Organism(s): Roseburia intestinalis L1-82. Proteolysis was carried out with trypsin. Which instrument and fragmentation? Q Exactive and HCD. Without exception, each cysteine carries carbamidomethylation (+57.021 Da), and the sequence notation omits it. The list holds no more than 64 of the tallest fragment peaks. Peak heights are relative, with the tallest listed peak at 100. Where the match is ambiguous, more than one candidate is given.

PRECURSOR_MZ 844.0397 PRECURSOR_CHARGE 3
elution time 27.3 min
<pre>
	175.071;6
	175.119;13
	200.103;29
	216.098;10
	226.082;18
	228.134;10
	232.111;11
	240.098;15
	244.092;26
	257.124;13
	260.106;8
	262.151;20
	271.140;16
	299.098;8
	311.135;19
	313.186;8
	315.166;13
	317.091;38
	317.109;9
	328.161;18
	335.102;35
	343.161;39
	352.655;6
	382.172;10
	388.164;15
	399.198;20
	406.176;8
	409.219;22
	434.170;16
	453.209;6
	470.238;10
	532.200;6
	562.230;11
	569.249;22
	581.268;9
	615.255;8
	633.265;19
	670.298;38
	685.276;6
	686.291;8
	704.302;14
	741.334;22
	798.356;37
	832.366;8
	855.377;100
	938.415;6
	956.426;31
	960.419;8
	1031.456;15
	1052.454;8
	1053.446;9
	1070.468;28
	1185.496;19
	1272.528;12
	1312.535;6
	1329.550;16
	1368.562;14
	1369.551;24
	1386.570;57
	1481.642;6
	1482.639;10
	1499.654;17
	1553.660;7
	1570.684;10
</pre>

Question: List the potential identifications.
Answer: SSCVQAAQQALGGSDNTGGATCFSR
Probability correct: 99%

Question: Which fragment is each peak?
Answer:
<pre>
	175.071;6 [b2]
	175.119;13 [y1]
	200.103;29 [internal-QA]
	216.098;10 [internal-NT]
	226.082;18 [?]
	228.134;10 [internal-VQ]
	232.111;11 [internal-CV-CO]
	240.098;15 [?]
	244.092;26 [?]
	257.124;13 [internal-QQ]
	260.106;8 [internal-CV]
	262.151;20 [y2]
	271.140;16 [internal-QAA]
	299.098;8 [internal-SDN-H2O]
	311.135;19 [?]
	313.186;8 [internal-QAL]
	315.166;13 [internal-LGGS]
	317.091;38 [b3-H2O]
	317.109;9 [internal-SDN]
	328.161;18 [internal-AQQ]
	335.102;35 [b3]
	343.161;39 [?]
	352.655;6 [?]
	382.172;10 [?]
	388.164;15 [internal-CVQ]
	399.198;20 [internal-QAAQ]
	406.176;8 [a4]
	409.219;22 [y3]
	434.170;16 [b4]
	453.209;6 [?]
	470.238;10 [?]
	532.200;6 [?]
	562.230;11 [b5]
	569.249;22 [y4]
	581.268;9 [?]
	615.255;8 [b6-H2O]
	633.265;19 [b6]
	670.298;38 [y5]
	685.276;6 [y14-NH3++]
	686.291;8 [b7-H2O]
	704.302;14 [b7]
	741.334;22 [y6]
	798.356;37 [y7]
	832.366;8 [b8]
	855.377;100 [y8]
	938.415;6 [y9-H2O]
	956.426;31 [y9]
	960.419;8 [b9]
	1031.456;15 [b10]
	1052.454;8 [y10-H2O]
	1053.446;9 [y10-NH3]
	1070.468;28 [y10]
	1185.496;19 [y11]
	1272.528;12 [y12]
	1312.535;6 [?]
	1329.550;16 [y13]
	1368.562;14 [y14-H2O]
	1369.551;24 [y14-NH3]
	1386.570;57 [y14]
	1481.642;6 [y15-H2O]
	1482.639;10 [y15-NH3]
	1499.654;17 [y15]
	1553.660;7 [y16-NH3]
	1570.684;10 [y16]
</pre>

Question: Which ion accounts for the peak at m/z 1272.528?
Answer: Identity of m/z 1272.528: y12 - the last 12 residues (SDNTGGATCFSR), charge 1+.